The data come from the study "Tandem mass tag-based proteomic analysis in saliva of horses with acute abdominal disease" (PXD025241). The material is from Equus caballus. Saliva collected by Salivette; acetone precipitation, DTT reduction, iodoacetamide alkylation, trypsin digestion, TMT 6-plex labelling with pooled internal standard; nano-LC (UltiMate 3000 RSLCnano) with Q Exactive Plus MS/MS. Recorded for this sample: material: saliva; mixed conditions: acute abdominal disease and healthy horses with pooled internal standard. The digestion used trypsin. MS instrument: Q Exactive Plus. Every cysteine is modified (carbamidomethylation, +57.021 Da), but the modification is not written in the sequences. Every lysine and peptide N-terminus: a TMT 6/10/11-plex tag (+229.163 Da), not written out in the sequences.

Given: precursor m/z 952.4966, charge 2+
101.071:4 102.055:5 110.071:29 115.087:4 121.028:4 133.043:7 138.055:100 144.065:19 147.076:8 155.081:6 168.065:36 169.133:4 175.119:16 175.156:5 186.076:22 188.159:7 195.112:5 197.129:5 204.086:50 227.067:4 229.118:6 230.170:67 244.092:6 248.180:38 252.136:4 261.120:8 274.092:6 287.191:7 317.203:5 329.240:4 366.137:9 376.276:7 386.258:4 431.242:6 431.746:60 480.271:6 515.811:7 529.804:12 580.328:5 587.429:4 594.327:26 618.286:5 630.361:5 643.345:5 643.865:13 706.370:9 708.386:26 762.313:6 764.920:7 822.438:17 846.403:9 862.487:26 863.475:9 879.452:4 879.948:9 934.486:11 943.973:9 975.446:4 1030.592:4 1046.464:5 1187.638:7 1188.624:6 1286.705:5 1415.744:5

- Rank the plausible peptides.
  KCDPVEVELDNQ (high)

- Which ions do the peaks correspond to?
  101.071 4 immonium Q
102.055 5 immonium E
110.071 29 ?
115.087 4 ?
121.028 4 ?
133.043 7 immonium C(cam)
138.055 100 ?
144.065 19 ?
147.076 8 y1
155.081 6 ?
168.065 36 ?
169.133 4 ?
175.119 16 ?
175.156 5 ?
186.076 22 ?
188.159 7 ?
195.112 5 ?
197.129 5 ?
204.086 50 ?
227.067 4 ?
229.118 6 ?
230.170 67 intact tag
244.092 6 y2-NH3
248.180 38 ?
252.136 4 ?
261.120 8 y2
274.092 6 ?
287.191 7 ?
317.203 5 ?
329.240 4 ?
366.137 9 ?
376.276 7 ?
386.258 4 ?
431.242 6 ?
431.746 60 ?
480.271 6 ?
515.811 7 ?
529.804 12 ?
580.328 5 ?
587.429 4 b1
594.327 26 b6++
618.286 5 ?
630.361 5 ?
643.345 5 ?
643.865 13 b7++
706.370 9 ?
708.386 26 b8++
762.313 6 ?
764.920 7 b9++
822.438 17 b10++
846.403 9 ?
862.487 26 b3
863.475 9 ?
879.452 4 b11++
879.948 9 ?
934.486 11 ?
943.973 9 precursor-NH3++
975.446 4 ?
1030.592 4 ?
1046.464 5 ?
1187.638 7 b6
1188.624 6 ?
1286.705 5 b7
1415.744 5 b8

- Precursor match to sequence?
  m/z (calc) = 952.4954; error = +1.2 ppm.

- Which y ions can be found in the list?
  y1 and y2.

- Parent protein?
  Joining chain of multimeric IgA and IgM (A0A9L0RV55), residues 287 to 298; number of other genes with the same peptide: 8.

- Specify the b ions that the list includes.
  b1, b3, b6, b7, b8, b9, b10 and b11.